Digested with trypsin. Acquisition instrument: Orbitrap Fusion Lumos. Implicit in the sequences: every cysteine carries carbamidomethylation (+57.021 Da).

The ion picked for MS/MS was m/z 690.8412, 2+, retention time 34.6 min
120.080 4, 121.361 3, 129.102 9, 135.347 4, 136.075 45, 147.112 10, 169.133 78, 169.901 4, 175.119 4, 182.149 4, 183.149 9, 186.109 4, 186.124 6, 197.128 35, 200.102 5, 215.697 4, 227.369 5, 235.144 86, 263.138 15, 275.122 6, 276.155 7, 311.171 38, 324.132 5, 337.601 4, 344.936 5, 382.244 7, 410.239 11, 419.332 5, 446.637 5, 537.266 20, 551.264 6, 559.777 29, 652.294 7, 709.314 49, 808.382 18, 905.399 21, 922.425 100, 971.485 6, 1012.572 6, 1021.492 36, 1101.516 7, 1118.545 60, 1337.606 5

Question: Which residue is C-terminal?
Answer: Lysine, written K.

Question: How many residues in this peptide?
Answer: Residues: 12.

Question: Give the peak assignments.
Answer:
imm F	120.080
y1-H2O	129.102
imm Y	136.075
y1	147.112
int(VP-CO)	169.133
int(VP)	197.128
a2	235.144
b2	263.138
y2	276.155
int(PVN)	311.171
int(VPVN)	410.239
y4	537.266
y10-NH3²⁺	551.264
y10²⁺	559.777
y5	652.294
y6	709.314
y7	808.382
y8-NH3	905.399
y8	922.425
y9	1021.492
y10-NH3	1101.516
y10	1118.545

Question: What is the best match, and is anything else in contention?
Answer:
#1 YVPVNVGDNFEK, probability 99%

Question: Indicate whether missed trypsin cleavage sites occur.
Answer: None.